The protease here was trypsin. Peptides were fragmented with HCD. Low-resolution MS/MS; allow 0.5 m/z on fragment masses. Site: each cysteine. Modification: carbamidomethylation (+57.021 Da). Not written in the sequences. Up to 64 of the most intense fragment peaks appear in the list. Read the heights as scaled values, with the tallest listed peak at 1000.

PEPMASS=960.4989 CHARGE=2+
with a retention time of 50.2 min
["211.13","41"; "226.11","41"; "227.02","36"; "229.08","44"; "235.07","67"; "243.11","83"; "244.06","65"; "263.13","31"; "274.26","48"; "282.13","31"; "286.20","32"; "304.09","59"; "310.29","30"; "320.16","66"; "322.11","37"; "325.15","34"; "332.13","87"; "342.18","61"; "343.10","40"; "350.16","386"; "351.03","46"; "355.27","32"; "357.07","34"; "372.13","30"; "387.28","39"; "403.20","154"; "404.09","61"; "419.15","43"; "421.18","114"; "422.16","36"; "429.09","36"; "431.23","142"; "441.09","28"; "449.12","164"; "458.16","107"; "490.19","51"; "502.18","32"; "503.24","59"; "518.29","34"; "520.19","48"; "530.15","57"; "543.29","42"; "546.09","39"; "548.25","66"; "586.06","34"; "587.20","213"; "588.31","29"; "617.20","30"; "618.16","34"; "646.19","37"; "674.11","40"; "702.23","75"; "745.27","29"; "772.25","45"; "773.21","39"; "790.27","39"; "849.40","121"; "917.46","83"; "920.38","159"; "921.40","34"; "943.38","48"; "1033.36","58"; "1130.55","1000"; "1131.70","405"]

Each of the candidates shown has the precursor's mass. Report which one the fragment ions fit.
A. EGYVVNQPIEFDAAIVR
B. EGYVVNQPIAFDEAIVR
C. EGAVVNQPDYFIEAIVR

B. Series b and y, matched ions: 10 for A, 13 for B and 5 for C.

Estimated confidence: confident, 99%
Assigned peaks:
m/z 274.26: y2
m/z 322.11: a3
m/z 332.13: b3-H2O
m/z 350.16: b3
m/z 351.03: b3 13C
m/z 387.28: y3
m/z 421.18: a4
m/z 431.23: b4-H2O
m/z 449.12: b4
m/z 458.16: y4
m/z 520.19: a5
m/z 530.15: b5-H2O
m/z 548.25: b5
m/z 587.20: y5
m/z 588.31: y5 13C
m/z 702.23: y6
m/z 772.25: b7-H2O
m/z 790.27: b7
m/z 849.40: y7
m/z 920.38: y8
m/z 921.40: y8 13C
m/z 1033.36: y9
m/z 1130.55: y10
m/z 1131.70: y10 13C